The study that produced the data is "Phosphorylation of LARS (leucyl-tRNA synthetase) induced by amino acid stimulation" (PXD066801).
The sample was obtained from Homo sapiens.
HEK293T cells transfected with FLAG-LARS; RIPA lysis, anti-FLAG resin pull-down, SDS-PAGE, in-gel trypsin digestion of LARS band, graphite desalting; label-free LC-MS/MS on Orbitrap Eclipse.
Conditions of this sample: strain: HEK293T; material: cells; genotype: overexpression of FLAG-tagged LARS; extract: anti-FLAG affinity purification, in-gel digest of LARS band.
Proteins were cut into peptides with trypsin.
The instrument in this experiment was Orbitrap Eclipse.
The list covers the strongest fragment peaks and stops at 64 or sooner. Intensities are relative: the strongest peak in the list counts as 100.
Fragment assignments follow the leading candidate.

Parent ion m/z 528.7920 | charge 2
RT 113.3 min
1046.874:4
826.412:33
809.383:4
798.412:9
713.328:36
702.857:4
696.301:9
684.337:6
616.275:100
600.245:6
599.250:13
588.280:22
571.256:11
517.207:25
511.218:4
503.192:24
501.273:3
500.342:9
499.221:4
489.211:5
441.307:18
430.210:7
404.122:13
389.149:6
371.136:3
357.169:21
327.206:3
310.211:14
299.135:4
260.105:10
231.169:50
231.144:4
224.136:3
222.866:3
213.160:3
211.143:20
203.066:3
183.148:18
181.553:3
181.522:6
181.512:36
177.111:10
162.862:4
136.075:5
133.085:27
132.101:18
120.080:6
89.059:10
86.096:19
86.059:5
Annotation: [(86.096, "L/I immonium"), (132.101, "y1"), (183.148, "internal-IP-CO"), (211.143, "internal-IP"), (213.160, "y2-H2O"), (231.169, "y2"), (260.105, "b2"), (310.211, "internal-PIV"), (371.136, "b3-H2O"), (389.149, "b3"), (404.122, "internal-C[+57.0215]EN"), (441.307, "y4"), (503.192, "b4"), (517.207, "internal-C[+57.0215]ENI"), (588.280, "a5"), (599.250, "b5-NH3"), (616.275, "b5"), (696.301, "b6-NH3"), (713.328, "b6"), (798.412, "a7"), (809.383, "b7-NH3"), (826.412, "b7")]
Assignment: VC[+57.0215]ENIPIVL
Confidence: secure
Molecular formula: C47H81N11O14S
Mass error: +0.9 ppm
Share of listed intensity explained: 68%
Cleavages seen: 7 of 8
From protein: GTP-binding nuclear protein Ran (RAN, P62826)
Residues: 111-119
Species: Homo sapiens
Stretches of unproven order: V1-C2